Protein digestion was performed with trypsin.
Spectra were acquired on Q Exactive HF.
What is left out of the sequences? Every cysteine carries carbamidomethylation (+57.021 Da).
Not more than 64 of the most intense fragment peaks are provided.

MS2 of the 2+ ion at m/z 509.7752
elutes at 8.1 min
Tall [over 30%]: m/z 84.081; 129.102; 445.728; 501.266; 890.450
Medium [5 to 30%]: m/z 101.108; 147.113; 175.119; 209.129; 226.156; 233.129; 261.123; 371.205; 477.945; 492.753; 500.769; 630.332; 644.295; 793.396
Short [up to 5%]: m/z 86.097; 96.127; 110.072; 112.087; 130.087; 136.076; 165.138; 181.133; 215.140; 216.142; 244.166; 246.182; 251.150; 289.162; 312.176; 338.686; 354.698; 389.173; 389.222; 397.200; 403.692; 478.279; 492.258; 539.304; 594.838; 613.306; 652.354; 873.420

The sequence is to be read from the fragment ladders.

With m/z 509.7752 and charge 2+, the precursor has a neutral mass of 1017.536 Da.

From the C-terminus, the y series, with water plus one proton (19.018) as its origin:
y1 175.119: +156.101 = R
y2 289.162: +114.043 = N
y 630.332: +341.170 = an unresolved gap
y 793.396: +163.064 = Y
y 890.450: +97.054 = P
What is left from the last y ion to MH+: 128.09 = K

b-ion ladder, read starting at the N-terminus, from a single proton (1.007):
b2 226.156: +225.149 = tentatively K + P, order unknown
b3 389.222: +163.066 = Y

Partial sequence: KPY[341.170 Da]NR.

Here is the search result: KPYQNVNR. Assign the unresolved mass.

QNV accounts for the 341.170 gap (calc. 341.170).
Peptide mass: 1017.536 Da (calculated).

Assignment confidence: confident
Fragment assignments: 84.081 (imm(K-NH3)) | 890.450 (y7) | 501.266 (prec-NH3²⁺) | 445.728 (y7²⁺) | 793.396 (y6) | 500.769 (prec-H2O²⁺) | 630.332 (y5) | 175.119 (y1) | 226.156 (b2) | 101.108 (a1) | 233.129 (internal PY-CO) | 371.205 (b3-H2O) | 261.123 (internal PY) | 209.129 (b2-NH3) | 613.306 (b5-H2O) | 136.076 (imm(Y)) | 873.420 (y7-NH3) | 389.222 (b3) | 112.087 (imm(R-NH3)) | 289.162 (y2) | 397.200 (y6²⁺)